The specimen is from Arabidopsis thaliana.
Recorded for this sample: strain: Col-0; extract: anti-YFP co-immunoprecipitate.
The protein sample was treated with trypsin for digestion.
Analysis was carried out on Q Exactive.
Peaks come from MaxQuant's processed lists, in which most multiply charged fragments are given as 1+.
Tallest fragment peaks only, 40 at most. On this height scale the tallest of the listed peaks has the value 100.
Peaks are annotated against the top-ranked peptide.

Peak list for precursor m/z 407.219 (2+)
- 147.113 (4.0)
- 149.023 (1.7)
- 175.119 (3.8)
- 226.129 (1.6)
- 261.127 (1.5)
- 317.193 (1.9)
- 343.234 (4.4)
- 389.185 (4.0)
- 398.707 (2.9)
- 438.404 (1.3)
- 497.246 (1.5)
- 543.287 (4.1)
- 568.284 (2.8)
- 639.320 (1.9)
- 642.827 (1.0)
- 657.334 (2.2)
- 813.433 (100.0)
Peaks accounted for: 175.119 -> y1 | 317.193 -> y3 | 543.287 -> y5 | 657.334 -> y6 | 497.246 -> b4 | 568.284 -> b5 | 639.320 -> b6 | 398.707 -> p-NH3 2+ | 813.433 -> p
Candidate peptides:
- RNPEAAR (near certain, 99%)
Calculated mass: 812.4253 Da; Intensity explained: 86%; Cleavages seen: 5 of 6; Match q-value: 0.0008; Residues whose order the peaks leave open: P3-E4